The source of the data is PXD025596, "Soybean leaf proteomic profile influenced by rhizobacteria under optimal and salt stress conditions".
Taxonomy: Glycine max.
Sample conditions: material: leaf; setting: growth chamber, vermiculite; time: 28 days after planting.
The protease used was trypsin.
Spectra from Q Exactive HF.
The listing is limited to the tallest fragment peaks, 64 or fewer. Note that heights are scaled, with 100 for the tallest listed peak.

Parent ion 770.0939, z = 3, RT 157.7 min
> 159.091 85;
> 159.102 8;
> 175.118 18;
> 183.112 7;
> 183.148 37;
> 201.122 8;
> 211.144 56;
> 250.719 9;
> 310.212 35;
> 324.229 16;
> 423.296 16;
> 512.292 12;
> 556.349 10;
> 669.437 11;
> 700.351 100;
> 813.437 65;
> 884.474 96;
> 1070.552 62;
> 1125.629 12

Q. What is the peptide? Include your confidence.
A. LPIVFVVENNLWAIGMSHLR
Match confidence: 99%

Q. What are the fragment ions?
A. 159.091 (imm. W); 175.118 (y1); 183.148 (a2); 211.144 (b2); 310.212 (int. PIV); 324.229 (b3); 423.296 (b4); 512.292 (y4); 556.349 (int. PIVFV); 669.437 (b6); 700.351 (y6); 813.437 (y7); 884.474 (y8); 1070.552 (y9); 1125.629 (b10)

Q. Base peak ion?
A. The peak at m/z 700.351 comes from y6, that is, the last 6 residues (GMSHLR), charge 1+.